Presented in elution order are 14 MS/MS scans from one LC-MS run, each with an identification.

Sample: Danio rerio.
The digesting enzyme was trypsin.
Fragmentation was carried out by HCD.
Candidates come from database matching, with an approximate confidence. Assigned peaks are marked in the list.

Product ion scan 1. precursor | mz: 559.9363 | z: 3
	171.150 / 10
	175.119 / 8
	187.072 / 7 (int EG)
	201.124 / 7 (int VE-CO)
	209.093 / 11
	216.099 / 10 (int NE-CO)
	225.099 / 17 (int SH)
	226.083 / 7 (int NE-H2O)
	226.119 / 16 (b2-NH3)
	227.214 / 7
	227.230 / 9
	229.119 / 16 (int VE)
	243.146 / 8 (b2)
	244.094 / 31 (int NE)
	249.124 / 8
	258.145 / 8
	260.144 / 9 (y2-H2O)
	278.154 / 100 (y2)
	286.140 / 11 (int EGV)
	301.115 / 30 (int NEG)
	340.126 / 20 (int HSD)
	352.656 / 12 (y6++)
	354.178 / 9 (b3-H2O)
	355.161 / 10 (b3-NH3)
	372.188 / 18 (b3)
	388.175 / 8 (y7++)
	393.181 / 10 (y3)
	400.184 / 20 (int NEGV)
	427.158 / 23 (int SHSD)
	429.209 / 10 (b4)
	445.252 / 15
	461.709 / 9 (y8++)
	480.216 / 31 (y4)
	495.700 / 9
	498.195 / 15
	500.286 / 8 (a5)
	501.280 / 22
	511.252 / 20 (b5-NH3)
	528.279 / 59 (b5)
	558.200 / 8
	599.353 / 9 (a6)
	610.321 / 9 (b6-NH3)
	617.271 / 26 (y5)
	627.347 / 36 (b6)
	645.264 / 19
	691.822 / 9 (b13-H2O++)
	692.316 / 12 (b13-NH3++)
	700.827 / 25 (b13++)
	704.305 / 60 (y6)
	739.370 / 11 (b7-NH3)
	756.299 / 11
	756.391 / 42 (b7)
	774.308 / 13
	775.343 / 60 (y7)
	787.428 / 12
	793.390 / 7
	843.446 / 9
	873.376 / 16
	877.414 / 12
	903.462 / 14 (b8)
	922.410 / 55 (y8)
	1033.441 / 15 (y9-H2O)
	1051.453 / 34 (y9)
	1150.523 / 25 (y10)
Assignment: KNEGVVEFASHSDMK (confidence 0.99)
Calculated monoisotopic mass: 1676.7828 Da
Error: +2.5 ppm
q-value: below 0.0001
Order taken from the database: K1-N2, M14-K15

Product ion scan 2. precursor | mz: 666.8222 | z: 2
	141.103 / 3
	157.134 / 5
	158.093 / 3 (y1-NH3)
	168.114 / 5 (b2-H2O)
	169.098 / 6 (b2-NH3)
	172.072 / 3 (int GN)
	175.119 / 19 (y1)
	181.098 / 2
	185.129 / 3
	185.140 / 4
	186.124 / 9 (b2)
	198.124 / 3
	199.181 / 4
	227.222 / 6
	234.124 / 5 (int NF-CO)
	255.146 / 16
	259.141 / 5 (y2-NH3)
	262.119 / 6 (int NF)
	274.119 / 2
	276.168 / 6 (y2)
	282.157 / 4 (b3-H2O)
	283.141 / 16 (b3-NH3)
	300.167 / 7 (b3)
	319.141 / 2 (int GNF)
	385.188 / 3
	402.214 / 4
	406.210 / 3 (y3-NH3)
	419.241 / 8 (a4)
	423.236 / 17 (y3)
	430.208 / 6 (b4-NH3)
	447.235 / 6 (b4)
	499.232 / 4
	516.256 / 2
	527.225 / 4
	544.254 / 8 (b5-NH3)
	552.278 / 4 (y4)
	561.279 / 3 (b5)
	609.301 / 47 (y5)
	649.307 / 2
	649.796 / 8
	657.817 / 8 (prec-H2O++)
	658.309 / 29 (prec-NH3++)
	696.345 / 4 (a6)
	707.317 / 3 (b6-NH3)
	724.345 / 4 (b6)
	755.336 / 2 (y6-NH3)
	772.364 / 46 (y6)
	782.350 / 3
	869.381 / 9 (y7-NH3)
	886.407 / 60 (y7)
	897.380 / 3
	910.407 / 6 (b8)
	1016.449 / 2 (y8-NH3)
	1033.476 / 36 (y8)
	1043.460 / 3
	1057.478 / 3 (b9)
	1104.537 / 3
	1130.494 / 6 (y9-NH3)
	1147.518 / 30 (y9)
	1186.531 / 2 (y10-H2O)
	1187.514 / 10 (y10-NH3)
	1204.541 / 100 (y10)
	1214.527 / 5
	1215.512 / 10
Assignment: KGNFNYGEFTR (confidence 0.99)
Calculated monoisotopic mass: 1331.6258 Da
Error: +3.0 ppm
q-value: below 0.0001
Order taken from the database: none

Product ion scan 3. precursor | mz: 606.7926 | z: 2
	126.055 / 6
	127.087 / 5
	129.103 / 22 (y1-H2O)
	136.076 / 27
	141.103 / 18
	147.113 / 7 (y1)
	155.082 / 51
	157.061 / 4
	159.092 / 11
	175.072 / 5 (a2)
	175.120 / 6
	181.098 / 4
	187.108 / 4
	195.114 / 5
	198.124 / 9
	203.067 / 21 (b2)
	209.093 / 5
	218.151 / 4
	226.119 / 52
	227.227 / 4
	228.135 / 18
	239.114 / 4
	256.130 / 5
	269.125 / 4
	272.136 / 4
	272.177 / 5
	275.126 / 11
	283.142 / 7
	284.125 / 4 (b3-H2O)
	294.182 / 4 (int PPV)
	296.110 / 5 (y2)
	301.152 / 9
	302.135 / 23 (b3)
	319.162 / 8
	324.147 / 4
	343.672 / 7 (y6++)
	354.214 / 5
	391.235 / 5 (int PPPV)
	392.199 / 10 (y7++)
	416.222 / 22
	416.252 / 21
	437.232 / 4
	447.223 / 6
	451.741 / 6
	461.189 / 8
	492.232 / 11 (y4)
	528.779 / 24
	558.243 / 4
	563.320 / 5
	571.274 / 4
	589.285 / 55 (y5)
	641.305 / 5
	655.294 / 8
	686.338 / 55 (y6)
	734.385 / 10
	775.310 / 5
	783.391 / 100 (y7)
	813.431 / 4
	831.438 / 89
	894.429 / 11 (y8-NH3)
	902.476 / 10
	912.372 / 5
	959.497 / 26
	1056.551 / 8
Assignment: SDVQPPPPVC[+45.9877]K (confidence 0.90)
Further peaks fit a co-eluting peptide: GVPGAPGNFPTAK [z=2] - 218.151 -> y2 | 416.252 -> y4 | 563.320 -> y5 | 734.385 -> y7 | 831.438 -> y8 | 902.476 -> y9 | 959.497 -> y10 | 1056.551 -> y11

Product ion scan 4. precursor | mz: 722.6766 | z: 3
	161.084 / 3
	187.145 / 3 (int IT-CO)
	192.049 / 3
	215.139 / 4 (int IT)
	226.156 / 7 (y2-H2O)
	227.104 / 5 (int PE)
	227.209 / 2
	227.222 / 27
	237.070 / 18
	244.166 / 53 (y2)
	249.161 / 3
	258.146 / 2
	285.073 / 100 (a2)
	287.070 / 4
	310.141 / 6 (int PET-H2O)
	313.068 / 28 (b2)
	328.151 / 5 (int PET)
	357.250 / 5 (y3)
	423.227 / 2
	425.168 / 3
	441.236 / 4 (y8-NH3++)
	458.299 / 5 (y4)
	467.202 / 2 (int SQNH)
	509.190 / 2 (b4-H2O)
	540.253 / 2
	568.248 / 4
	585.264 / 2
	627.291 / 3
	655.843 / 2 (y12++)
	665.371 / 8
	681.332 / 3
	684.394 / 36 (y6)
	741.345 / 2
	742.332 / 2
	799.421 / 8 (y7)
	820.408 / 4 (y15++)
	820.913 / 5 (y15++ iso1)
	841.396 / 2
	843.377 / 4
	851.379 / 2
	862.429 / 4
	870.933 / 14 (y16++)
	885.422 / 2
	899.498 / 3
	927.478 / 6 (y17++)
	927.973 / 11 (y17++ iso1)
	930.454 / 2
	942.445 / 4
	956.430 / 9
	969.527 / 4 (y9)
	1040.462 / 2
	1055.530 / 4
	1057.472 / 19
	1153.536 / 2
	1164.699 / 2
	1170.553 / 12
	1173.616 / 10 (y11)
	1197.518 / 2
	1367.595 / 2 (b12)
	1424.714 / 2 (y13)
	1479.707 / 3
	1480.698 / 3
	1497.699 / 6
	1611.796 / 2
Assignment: C[+45.9877]YITSQNHGFAVDPETLPK (confidence 0.90)

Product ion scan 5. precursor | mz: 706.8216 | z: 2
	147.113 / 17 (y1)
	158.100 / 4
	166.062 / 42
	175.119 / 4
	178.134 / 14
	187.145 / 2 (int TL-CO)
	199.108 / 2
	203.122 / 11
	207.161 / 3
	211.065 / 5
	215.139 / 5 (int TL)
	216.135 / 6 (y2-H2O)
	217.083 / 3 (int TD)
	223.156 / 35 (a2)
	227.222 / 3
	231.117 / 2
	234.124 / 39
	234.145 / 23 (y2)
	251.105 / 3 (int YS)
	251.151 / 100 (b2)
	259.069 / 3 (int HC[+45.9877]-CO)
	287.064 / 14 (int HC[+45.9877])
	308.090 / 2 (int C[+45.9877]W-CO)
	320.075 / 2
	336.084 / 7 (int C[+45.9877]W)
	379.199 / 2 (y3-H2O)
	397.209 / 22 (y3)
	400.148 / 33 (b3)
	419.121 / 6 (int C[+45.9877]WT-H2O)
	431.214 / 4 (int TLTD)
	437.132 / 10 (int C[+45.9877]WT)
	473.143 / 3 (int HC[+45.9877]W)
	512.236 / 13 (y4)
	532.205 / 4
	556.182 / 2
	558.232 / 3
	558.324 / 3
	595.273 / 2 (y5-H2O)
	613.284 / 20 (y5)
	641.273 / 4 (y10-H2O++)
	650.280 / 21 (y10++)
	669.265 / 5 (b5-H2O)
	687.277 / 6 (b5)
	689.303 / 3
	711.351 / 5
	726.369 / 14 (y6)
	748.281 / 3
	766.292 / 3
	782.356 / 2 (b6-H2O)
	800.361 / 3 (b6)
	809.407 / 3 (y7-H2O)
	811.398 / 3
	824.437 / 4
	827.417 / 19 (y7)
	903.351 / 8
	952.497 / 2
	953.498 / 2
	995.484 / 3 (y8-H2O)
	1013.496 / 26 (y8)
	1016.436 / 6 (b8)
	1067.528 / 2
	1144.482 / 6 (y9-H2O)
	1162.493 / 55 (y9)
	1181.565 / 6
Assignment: LHC[+45.9877]WTLTDYSK (confidence 0.90)

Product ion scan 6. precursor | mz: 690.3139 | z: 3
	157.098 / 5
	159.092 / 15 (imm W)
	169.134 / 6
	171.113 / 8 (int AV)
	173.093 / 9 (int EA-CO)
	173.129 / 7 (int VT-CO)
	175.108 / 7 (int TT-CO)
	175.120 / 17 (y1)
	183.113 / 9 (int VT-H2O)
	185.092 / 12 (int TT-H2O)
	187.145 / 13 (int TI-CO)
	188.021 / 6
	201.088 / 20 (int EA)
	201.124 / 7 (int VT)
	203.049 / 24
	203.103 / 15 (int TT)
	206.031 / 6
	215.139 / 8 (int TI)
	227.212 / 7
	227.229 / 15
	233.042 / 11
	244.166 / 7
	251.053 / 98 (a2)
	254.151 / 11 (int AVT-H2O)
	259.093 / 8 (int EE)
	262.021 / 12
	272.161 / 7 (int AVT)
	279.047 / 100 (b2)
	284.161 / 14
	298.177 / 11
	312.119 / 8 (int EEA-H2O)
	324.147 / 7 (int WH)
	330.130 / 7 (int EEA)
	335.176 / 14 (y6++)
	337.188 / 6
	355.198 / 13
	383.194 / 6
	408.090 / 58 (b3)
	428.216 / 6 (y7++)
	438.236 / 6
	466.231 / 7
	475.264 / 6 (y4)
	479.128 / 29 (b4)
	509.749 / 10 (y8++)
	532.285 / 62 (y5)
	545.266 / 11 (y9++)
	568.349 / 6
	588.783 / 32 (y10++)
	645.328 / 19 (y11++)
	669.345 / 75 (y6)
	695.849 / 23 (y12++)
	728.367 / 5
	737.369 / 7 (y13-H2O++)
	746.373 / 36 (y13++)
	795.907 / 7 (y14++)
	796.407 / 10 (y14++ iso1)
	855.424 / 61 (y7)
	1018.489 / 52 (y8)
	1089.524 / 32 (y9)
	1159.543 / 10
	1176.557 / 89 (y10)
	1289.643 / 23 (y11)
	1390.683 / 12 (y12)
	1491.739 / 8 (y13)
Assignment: C[+45.9877]EEAVTTISAYWHGTQAR (confidence 0.90)

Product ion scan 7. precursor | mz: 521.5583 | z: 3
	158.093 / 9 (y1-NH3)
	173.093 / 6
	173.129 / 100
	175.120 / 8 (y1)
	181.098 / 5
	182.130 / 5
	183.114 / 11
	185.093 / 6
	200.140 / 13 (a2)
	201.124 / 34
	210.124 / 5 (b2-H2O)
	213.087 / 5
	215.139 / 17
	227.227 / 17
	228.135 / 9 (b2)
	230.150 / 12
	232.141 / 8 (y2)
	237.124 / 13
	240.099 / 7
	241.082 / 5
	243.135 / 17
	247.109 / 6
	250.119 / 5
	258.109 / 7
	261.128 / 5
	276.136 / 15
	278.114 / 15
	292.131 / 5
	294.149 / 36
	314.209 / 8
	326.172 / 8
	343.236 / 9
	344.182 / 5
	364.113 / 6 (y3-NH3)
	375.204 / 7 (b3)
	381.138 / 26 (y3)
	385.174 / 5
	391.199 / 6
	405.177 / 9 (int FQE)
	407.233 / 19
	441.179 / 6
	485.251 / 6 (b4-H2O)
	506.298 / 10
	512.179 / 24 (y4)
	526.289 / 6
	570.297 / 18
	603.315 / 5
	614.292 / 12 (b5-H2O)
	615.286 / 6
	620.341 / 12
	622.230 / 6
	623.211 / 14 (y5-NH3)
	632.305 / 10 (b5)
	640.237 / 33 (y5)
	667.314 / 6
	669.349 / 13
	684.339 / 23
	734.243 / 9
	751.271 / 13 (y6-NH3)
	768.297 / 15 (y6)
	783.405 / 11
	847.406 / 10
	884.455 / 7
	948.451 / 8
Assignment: QVFQEYQQMC[+45.9877]GR (confidence 0.90)

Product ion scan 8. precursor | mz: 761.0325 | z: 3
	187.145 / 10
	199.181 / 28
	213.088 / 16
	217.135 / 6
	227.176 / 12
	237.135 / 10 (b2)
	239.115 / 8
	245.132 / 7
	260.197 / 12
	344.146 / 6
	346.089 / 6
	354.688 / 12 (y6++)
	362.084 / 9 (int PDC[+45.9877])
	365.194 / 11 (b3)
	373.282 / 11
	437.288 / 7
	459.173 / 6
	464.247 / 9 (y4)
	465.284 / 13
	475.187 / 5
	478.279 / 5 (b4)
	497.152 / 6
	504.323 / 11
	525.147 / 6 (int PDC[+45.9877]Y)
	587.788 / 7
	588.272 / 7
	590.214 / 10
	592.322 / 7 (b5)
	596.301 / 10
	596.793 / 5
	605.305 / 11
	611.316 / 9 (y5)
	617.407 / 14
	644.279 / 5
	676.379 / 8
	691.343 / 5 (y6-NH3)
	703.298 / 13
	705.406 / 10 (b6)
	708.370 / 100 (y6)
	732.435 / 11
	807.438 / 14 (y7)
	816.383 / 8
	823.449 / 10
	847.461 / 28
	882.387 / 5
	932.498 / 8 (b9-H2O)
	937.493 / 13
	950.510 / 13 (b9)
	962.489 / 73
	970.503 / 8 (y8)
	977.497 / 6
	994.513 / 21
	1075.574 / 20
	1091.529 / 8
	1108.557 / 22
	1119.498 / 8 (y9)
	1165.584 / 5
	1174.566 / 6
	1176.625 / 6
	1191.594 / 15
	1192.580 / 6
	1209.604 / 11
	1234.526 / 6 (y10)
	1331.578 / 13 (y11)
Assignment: VHQINLSGTPDC[+45.9877]YVPFSTTR (confidence 0.90)

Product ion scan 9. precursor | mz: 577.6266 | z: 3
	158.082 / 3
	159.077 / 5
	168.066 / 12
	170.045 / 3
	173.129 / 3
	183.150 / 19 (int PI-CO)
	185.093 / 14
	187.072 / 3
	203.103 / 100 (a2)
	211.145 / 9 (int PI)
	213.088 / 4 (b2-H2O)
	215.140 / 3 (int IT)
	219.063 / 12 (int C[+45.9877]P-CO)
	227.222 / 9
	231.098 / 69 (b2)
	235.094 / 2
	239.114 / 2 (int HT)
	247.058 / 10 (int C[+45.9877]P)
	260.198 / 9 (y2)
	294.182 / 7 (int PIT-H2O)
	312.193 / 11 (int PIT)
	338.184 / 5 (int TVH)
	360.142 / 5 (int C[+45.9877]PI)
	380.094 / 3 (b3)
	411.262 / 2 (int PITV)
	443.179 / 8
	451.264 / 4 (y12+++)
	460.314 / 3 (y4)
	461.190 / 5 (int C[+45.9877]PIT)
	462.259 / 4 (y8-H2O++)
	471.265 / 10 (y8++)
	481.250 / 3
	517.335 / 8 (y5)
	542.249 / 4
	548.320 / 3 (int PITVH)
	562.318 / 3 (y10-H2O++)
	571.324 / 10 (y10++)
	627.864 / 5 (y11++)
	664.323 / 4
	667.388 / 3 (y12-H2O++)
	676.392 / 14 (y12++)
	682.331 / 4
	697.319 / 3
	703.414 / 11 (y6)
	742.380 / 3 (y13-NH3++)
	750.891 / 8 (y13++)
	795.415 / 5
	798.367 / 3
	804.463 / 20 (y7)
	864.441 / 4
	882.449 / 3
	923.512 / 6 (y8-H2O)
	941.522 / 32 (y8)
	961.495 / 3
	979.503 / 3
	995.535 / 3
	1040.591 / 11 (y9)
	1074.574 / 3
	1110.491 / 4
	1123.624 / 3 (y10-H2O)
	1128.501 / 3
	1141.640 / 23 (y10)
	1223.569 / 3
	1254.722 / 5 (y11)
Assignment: TEC[+45.9877]PITVHTWGSLIK (confidence 0.90)

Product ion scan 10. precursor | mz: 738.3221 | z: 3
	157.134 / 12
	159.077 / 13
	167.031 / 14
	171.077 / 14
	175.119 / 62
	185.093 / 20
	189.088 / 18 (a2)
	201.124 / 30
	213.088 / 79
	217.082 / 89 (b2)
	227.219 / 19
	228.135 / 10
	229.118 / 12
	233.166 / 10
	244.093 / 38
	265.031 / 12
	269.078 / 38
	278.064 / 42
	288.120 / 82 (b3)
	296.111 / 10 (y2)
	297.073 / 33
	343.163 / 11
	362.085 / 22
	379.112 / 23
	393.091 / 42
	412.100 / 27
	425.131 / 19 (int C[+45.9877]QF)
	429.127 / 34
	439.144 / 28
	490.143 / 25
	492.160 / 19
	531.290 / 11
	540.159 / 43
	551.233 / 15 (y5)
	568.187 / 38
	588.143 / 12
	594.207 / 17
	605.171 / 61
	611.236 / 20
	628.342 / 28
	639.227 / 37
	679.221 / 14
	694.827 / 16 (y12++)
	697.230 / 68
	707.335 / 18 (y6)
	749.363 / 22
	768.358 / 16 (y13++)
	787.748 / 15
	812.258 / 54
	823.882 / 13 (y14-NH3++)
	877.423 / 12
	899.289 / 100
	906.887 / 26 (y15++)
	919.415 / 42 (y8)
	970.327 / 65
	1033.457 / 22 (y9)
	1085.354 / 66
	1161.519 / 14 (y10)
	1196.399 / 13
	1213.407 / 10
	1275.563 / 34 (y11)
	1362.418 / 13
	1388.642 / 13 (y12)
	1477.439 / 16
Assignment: TDALC[+45.9877]QFLNQNPDRPSAC[+45.9877]K (confidence 0.90)

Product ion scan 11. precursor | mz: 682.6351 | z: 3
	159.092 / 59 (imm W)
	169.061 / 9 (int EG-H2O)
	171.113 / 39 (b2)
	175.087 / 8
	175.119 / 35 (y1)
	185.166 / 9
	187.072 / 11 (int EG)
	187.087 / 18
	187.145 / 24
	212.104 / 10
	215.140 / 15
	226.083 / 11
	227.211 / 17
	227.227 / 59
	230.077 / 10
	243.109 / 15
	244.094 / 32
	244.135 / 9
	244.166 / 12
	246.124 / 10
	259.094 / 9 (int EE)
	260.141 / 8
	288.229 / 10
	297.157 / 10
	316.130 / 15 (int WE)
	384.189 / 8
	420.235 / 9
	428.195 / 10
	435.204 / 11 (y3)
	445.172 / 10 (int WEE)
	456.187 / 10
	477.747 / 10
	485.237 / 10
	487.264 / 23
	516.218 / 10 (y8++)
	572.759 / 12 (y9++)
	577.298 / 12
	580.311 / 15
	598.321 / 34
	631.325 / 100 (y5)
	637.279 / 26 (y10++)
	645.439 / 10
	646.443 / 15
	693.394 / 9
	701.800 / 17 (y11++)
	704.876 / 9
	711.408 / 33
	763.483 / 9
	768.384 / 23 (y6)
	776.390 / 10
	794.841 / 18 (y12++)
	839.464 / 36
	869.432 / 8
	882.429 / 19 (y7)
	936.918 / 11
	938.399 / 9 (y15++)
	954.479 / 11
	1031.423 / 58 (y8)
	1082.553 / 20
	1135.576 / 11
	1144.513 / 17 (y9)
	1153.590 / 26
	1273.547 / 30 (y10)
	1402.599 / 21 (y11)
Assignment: GIEGTWEEIC[+45.9877]NHPVMER (confidence 0.90)

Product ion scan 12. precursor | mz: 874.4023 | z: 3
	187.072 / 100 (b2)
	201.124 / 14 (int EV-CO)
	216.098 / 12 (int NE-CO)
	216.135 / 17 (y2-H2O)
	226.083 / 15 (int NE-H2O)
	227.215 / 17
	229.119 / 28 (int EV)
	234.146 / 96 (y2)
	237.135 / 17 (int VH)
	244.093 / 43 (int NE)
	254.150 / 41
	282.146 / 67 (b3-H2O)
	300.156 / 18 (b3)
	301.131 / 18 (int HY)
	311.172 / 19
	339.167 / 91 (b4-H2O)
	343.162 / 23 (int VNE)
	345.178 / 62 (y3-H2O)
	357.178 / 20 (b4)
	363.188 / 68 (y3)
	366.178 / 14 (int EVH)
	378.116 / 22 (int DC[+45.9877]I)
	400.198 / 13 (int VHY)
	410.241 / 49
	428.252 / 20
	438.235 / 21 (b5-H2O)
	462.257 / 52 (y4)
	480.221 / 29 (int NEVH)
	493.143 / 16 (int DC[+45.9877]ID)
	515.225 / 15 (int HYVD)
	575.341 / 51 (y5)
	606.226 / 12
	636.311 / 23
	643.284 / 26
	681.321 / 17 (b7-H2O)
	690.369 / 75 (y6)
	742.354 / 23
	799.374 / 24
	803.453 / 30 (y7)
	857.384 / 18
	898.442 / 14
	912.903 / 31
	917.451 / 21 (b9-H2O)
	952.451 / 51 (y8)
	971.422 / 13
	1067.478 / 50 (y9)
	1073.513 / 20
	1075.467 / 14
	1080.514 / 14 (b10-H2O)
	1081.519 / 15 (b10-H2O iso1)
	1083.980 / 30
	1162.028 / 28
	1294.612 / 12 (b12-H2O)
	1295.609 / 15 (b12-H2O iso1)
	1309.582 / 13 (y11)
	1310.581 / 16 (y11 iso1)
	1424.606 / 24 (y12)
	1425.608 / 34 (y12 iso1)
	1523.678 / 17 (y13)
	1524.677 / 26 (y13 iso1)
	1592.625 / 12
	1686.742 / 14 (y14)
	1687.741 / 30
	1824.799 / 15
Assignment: EGLGVNEVHYVDNQDC[+45.9877]IDLVESK (confidence 0.90)

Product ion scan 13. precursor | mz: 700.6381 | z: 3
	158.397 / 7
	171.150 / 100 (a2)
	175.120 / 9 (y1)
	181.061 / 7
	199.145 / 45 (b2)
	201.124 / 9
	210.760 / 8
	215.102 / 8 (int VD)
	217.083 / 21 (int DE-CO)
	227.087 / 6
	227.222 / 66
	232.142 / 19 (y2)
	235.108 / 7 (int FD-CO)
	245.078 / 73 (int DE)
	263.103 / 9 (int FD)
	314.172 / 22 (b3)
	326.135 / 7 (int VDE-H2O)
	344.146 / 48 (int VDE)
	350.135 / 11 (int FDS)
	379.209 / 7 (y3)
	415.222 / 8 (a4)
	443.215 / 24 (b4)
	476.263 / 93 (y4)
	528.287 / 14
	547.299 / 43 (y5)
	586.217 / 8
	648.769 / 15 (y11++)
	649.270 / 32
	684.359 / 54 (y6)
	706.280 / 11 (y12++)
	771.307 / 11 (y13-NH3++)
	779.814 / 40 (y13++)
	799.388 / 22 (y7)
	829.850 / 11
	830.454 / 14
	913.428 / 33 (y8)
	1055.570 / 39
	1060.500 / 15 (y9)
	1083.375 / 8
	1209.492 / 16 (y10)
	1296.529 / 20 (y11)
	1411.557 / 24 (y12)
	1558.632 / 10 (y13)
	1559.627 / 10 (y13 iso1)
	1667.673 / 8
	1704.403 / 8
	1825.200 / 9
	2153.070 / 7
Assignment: VVDEVFDSC[+45.9877]FNDHAPFGR (confidence 0.90)

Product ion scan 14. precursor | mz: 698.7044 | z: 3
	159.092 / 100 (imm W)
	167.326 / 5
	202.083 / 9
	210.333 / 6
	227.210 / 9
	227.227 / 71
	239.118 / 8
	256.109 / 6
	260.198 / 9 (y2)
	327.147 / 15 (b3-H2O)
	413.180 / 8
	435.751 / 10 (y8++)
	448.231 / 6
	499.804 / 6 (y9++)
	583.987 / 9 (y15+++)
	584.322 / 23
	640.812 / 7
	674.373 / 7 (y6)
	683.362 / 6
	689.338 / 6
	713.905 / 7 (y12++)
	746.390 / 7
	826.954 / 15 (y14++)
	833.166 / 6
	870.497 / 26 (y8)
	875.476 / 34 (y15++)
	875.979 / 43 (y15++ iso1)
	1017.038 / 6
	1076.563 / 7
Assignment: ASWPPEWLEKPVGEDILK (confidence 0.90)
Calculated monoisotopic mass: 2093.0833 Da
Error: +3.8 ppm
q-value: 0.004
Order taken from the database: A1-W3, P5-E6, W7-E9, P11-V12, G13-I16, L17-K18